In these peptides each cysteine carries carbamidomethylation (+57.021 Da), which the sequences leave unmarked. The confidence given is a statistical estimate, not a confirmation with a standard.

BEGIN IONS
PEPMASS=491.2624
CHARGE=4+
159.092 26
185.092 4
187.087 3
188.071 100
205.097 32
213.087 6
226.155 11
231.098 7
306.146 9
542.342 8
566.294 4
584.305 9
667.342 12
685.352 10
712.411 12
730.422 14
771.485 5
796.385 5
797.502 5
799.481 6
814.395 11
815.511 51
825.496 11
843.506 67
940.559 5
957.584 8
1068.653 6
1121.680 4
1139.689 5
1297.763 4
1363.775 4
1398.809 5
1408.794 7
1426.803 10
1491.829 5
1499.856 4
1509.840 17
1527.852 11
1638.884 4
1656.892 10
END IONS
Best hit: KREKSTIPKAGTETETW (99%)
PTMs: none
Chemical formula: C85H140N24O29
Theoretical neutral mass: 1961.0218 Da
Bonds covered: 12 of 16
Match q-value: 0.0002
Source protein: Probable holocytochrome-c-type synthase (cchl-1, P53703)
Organism: Caenorhabditis elegans
Neutral mass: 1961.020 Da
Identified fragments:
y1	205.097
y2	306.146
y12^2	667.342
b4	542.342
b6	730.422
b7	843.506
b8	940.559
b9	1068.653
b10	1139.689
b12	1297.763
b13	1426.803
b14	1527.852
b15	1656.892
y1-H2O	187.087
b6-H2O	712.411
b7-H2O	825.496
b10-H2O	1121.680
b13-H2O	1408.794
b14-H2O	1509.840
b15-H2O	1638.884
a7	815.511
a13	1398.809
a14	1499.856
int. TE-H2O	213.087
int. PK	226.155
int. TE	231.098
int. PKAGTE	584.305
immonium W	159.092

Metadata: The material is from Caenorhabditis elegans. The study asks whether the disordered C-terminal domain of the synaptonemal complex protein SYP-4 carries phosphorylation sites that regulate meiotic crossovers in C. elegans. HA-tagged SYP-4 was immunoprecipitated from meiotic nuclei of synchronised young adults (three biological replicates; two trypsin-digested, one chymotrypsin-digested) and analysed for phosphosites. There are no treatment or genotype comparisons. Conditions of this sample: strain: syp-4::ha(ie29); gfp::cosa-1(meIs8); genotype: HA-tagged SYP-4, GFP-tagged COSA-1; material: meiotic nuclei from germline; time: young adult (48 hours after L1); medium: peptone-enriched nematode growth medium with E. coli OP50; treatment: bait: anti-HA antibody (SYP-4::HA); extract: anti-HA immunoprecipitation, in-gel digestion. Protein cleavage by chymotrypsin.